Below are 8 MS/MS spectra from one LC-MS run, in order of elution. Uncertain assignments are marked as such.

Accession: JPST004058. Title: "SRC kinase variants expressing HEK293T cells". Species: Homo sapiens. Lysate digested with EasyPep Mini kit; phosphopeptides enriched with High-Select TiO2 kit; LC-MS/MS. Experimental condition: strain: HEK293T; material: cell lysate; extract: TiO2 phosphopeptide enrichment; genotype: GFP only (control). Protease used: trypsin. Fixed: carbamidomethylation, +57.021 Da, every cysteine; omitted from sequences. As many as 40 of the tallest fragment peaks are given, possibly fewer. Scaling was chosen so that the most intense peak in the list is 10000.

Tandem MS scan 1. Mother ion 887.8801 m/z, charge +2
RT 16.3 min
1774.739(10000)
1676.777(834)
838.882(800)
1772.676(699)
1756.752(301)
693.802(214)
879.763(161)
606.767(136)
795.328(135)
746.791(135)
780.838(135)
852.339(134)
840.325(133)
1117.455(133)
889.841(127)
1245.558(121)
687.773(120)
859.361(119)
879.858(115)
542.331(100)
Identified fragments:
693.80  y12²⁺
1117.46  b11
1245.56  b12 +K
838.88  prec-H3PO4²⁺
1774.74  prec
Best hit: SEGDGTQDIVDKSS(ph)EK
Confidence in the match: 0.30
Also possible: SEGDGTQDIVDKS(ph)SEK 0.30
Localization is not certain.
Measured neutral mass: 1773.746 Da

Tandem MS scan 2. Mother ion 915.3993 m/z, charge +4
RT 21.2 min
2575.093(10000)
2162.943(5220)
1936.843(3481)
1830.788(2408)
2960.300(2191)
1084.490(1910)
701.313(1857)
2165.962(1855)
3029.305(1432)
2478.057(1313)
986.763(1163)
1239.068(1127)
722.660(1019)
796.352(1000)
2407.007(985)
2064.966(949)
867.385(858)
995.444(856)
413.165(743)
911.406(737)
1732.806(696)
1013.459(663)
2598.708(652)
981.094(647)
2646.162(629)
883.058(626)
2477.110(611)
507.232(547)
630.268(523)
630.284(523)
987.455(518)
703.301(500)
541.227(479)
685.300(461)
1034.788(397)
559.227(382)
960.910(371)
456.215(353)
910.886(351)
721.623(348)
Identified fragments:
1936.84  y17
2162.94  y19 +PE
2407.01  y21 +DE
2478.06  y22 +A
2575.09  y23 +P
2646.16  y24 +A
986.76  y27³⁺ +PSQ
3029.31  y28 +A
559.23  b5
630.27  b6 +A
701.31  b7 +A
1013.46  b10 +PSQ
1084.49  b11 +A
911.41  y16-H2O²⁺
2064.97  y19-H3PO4
2477.11  y23-H3PO4
1239.07  y23-H3PO4²⁺
413.17  b4-NH3
541.23  b5-H2O
867.39  b9-H2O
995.44  b10-H2O
910.89  prec-H2O⁴⁺
Best hit: AQETEAAPSQAPADEPEPESAAAQSQENQDT(ph)RPK
Confidence in the match: 0.45
Also possible: AQETEAAPSQAPADEPEPESAAAQS(ph)QENQDTRPK 0.30; AQETEAAPSQAPADEPEPES(ph)AAAQSQENQDTRPK 0.15
Localization is not certain.
Protein match: Melanoma-associated antigen D2 (MAGED2, Q9UNF1)
Residues: 138-171
Measured neutral mass: 3657.568 Da

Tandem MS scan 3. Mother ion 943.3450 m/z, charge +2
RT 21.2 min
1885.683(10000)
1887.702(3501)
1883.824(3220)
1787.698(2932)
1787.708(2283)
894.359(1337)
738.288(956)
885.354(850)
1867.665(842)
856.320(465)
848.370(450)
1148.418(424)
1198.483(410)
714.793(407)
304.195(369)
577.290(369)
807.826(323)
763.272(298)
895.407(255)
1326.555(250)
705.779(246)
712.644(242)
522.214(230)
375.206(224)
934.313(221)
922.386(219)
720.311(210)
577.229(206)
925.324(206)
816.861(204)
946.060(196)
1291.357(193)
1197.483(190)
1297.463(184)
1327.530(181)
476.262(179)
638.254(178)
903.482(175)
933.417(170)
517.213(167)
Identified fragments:
577.29  y5
763.27  y12²⁺
856.32  y14²⁺ +AD
738.29  b7
1197.48  y10-H3PO4
1291.36  b11-H2O
894.36  prec-H3PO4²⁺
Best hit: SSADTEFS(ph)DECTTAER
Confidence in the match: 0.80
Measured neutral mass: 1884.675 Da

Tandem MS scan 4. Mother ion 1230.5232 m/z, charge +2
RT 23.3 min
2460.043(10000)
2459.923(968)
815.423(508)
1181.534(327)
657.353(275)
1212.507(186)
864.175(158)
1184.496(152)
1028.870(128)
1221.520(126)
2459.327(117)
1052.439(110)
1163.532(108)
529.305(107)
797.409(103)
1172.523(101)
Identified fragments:
529.31  b6
657.35  b7 +Q
815.42  b9 +AS
797.41  b9-H2O
1181.53  prec-H3PO4²⁺
1221.52  prec-H2O²⁺
2460.04  prec
Best hit: ALSSAVQASPTS(ph)PGGSPSS(ph)PSSGQR
Confidence in the match: 0.10
Also possible: ALSSAVQASPTSPGGS(ph)PSS(ph)PSSGQR 0.10; ALSSAVQASPTS(ph)PGGS(ph)PSSPSSGQR 0.05
Localization is not certain.
Measured neutral mass: 2459.032 Da

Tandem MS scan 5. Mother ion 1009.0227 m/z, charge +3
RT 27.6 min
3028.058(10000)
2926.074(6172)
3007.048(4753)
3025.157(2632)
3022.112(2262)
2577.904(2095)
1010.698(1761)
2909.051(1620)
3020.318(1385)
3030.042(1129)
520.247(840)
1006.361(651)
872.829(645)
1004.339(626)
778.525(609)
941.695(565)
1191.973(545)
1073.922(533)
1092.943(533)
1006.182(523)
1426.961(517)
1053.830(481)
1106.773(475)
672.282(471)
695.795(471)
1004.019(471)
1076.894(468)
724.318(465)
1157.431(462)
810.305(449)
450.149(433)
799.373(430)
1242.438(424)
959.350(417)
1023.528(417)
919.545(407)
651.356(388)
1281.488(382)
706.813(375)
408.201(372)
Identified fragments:
651.36  y5
695.80  y11²⁺
1157.43  y18²⁺
2577.90  y20 +PS(ph)
Best hit: EGM(ox)NPS(ph)Y(ph)DEYADSDEDQHDAYLER
Confidence in the match: 0.15
Also possible: EGM(ox)NPS(ph)YDEY(ph)ADSDEDQHDAYLER 0.15; EGM(ox)NPSY(ph)DEY(ph)ADSDEDQHDAYLER 0.10; EGM(ox)NPS(ph)YDEYADS(ph)DEDQHDAYLER 0.10
Localization is not certain.
Measured neutral mass: 3024.046 Da

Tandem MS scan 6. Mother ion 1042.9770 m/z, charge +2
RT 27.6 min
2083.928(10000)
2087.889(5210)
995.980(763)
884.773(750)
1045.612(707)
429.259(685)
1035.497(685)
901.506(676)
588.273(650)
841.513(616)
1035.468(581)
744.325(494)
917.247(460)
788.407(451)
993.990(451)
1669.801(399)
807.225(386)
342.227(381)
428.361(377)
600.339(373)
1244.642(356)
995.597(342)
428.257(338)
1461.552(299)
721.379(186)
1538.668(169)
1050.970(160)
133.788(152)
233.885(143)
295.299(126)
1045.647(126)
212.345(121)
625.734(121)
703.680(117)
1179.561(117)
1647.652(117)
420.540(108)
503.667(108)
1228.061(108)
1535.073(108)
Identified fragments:
428.26  y4
600.34  y6 +AT
788.41  y8 +ST
901.51  y9 +I
588.27  b6
744.33  b8-H3PO4
1538.67  b16-H2O
993.99  prec-H3PO4²⁺
Best hit: TDNSVASS(ph)PSSAISTATPSPK
Confidence in the match: 0.55
Also possible: TDNSVAS(ph)SPSSAISTATPSPK 0.15; TDNSVASSPSS(ph)AISTATPSPK 0.10; TDNSVASSPS(ph)SAISTATPSPK 0.10
Localization is not certain.
Protein match: Lysine-specific demethylase 6A (KDM6A, O15550)
Residues: 811-831
Measured neutral mass: 2083.939 Da

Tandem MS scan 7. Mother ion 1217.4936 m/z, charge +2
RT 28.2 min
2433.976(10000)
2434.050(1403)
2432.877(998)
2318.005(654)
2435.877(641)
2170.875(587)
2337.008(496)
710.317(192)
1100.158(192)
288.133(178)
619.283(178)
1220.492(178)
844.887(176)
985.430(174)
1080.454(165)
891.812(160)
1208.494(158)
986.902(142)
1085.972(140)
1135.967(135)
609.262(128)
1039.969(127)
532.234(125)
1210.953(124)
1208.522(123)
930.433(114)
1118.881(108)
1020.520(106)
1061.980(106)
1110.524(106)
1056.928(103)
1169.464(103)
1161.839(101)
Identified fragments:
609.26  y5
710.32  y6 +T
1135.97  y20²⁺
1169.46  y10-NH3
532.23  b5-H3PO4
1208.49  prec-H2O²⁺
2433.98  prec
Best hit: YTPTS(ph)PSYSPSSPEYTPTS(ph)PK
Confidence in the match: 0.15
Also possible: YT(ph)PTSPSYSPSSPEYTPTS(ph)PK 0.10; YTPTSPSYSPSS(ph)PEYTPTS(ph)PK 0.10
Localization is not certain.
Measured neutral mass: 2432.973 Da

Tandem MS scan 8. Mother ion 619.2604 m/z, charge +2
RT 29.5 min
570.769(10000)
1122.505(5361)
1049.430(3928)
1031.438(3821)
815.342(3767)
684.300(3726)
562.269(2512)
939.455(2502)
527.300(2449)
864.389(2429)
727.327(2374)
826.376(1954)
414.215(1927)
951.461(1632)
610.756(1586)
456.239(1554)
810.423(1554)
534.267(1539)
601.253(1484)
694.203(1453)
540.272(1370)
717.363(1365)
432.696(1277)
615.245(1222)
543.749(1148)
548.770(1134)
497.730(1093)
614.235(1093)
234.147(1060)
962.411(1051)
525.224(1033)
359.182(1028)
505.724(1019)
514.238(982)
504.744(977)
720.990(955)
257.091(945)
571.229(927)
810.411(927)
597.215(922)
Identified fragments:
234.15  y2 +SK
684.30  y6
815.34  y7 +M
962.41  y8 +F
525.22  y9²⁺ +S
717.36  y7-H3PO4
359.18  y7-H3PO4²⁺
951.46  y9-H3PO4
1031.44  y9-H2O
610.76  prec-NH3²⁺
Best hit: STSFMSVS(ph)PSK
Confidence in the match: 0.85
Also possible: STSFMS(ph)VSPSK 0.10
Localization is not certain.
Chemical formula: C49H81N12O21PS
Error: -2.8 ppm
Share of listed intensity explained: 25%
Protein match: DEP domain-containing mTOR-interacting protein (DEPTOR, Q8TB45)
Residues: 258-268
Measured neutral mass: 1236.506 Da